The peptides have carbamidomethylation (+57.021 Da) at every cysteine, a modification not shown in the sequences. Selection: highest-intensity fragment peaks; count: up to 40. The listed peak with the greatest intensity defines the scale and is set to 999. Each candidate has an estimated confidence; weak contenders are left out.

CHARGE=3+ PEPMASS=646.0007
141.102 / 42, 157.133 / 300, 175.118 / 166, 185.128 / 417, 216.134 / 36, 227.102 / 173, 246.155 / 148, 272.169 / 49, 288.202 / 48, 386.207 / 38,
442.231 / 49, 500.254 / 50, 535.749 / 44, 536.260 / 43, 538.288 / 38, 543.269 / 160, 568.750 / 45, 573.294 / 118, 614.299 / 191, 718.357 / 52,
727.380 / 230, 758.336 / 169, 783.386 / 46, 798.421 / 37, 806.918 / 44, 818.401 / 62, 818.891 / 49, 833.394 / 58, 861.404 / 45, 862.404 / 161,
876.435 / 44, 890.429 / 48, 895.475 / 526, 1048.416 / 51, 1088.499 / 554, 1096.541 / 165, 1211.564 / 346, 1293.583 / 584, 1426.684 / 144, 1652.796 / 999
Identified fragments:
- 175.12: y1+ +R
- 272.17: y2+ +P
- 500.25: y4+ +NN
- 614.30: y5+ +N
- 727.38: y6+ +L
- 798.42: y7+ +A
- 895.48: y8+ +P
- 1096.54: y11+ +GGS
- 1211.56: y12+ +N(+0.98)
- 1426.68: y14+ +SK
- 1652.80: y16+ +PE
- 876.44: y17++ +V
- 185.13: b2+ +AI
- 818.40: y16-NH3++
- 157.13: a2+
- 216.13: int. SK
- 227.10: int. PE
- 442.23: int. PESK
Candidate: AIVPESKN(+0.98)GGSPALNNNPR
Match confidence: 98%
Mods: deamidation on N8 | Molecular formula: C81H134N26O29 | Calculated mass: 1934.9810 Da | Explained intensity: 61% | Bond coverage: 12 of 18 | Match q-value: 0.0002 | Protein match: Phospholipid phosphatase 3 (PLPP3, O14495) | Measured neutral mass: 1934.980 Da

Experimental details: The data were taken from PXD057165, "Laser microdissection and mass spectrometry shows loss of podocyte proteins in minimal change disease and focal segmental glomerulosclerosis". In terms of species, the sample is from Homo sapiens. Observational proteomic study comparing podocyte proteins in laser-microdissected glomeruli from kidney biopsies of adults with minimal change disease and primary focal segmental glomerulosclerosis against membranous nephropathy (proteinuric control) and time-zero kidney transplant biopsies (nonproteinuric control). Each case was processed and analysed separately by label-free LC-MS/MS. Sample details: material: kidney glomeruli (laser-microdissected, FFPE biopsy); clinical group: control (time zero kidney transplant). Digestion protease: trypsin. Spectra were acquired on Q Exactive.